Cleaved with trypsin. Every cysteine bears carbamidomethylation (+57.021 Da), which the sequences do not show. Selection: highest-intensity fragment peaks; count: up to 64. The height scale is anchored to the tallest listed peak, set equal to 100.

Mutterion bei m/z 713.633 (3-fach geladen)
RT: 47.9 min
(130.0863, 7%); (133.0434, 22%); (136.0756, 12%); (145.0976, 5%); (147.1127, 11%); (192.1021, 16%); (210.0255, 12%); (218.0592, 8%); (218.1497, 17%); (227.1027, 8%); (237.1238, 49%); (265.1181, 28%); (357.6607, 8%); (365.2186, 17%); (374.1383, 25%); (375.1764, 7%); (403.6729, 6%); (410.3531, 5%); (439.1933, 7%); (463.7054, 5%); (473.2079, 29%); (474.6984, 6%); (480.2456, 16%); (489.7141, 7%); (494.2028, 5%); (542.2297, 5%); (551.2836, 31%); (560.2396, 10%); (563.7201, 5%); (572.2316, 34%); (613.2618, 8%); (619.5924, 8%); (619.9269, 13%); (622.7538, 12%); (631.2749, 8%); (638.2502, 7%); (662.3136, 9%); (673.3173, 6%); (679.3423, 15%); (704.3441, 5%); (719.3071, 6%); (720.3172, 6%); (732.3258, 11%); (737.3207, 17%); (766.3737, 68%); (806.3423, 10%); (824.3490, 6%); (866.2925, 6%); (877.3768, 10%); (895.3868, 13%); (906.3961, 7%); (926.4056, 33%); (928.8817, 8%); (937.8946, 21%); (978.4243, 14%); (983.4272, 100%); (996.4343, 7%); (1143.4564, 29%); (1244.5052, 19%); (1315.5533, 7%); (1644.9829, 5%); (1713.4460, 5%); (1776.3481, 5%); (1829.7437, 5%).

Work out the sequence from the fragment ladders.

Precursor at m/z 713.633 and 3+, hence neutral mass 2137.877 Da.

Here is the y series, read from the C-terminus and starting from water plus a proton (19.018):
y1 147.1127: +128.0949 = K
y2 218.1497: +71.0370 = A
y3 365.2186: +147.0689 = F
y4 480.2456: +115.0270 = D
y5 551.2836: +71.0380 = A
y6 679.3423: +128.0587 = Q
y7 766.3737: +87.0314 = S
y8 926.4056: +160.0319 = C(+57.02)
y9 983.4272: +57.0216 = G
y10 1143.4564: +160.0292 = C(+57.02)
y11 1244.5052: +101.0488 = T
y12 1315.5533: +71.0481 = A
From the last y ion up to MH+: 823.33 = an unread stretch

Here is the b series, read from the N-terminus and starting from a proton (1.007):
b2 265.1181: +264.1108 = a gap consistent with T + Y
b? 638.2502: +373.1321 = an unread stretch
b? 737.3207: +99.0705 = V
b? 824.3490: +87.0283 = S
b? 895.3868: +71.0378 = A
b? 996.4343: +101.0475 = T

Putting the steps together: (264.1108 Da)(373.1321 Da)VSATCGCSQADFAK. This is not a full sequence.

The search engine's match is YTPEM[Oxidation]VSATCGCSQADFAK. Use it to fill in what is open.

Gap 264.1108 -> YT (264.111)
Gap 373.1321 -> PEM[Oxidation] (373.131)
Its calculated mass is 2137.875 Da, and the precursor gives 2137.877.

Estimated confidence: almost certain, 99%
Annotation:
| m/z | ion |
|---|---|
| 130.09 | y1-17 |
| 133.04 | imm. C(cam) |
| 136.08 | imm. Y |
| 147.11 | y1 |
| 218.06 | int CG |
| 218.15 | y2 |
| 227.10 | int PE |
| 237.12 | a2 |
| 265.12 | b2 |
| 365.22 | y3 |
| 374.14 | int PEM[Oxidation] |
| 375.18 | y7-17^2+ |
| 463.71 | y8^2+ |
| 473.21 | b4-18 |
| 480.25 | y4 |
| 551.28 | y5 |
| 560.24 | int PEM[Oxidation]VS |
| 563.72 | y10-17^2+ |
| 572.23 | y10^2+ |
| 622.75 | y11^2+ |
| 631.27 | int PEM[Oxidation]VSA |
| 638.25 | b5 |
| 662.31 | y6-17 |
| 673.32 | b6-64 |
| 679.34 | y6 |
| 719.31 | b6-18 |
| 737.32 | b6 |
| 766.37 | y7 |
| 806.34 | b7-18 |
| 824.35 | b7 |
| 877.38 | b8-18 |
| 895.39 | b8 |
| 926.41 | y8 |
| 928.88 | y17-18^2+ |
| 937.89 | y17^2+ |
| 978.42 | b9-18 |
| 983.43 | y9 |
| 996.43 | b9 |
| 1143.46 | y10 |
| 1244.51 | y11 |
| 1315.55 | y12 |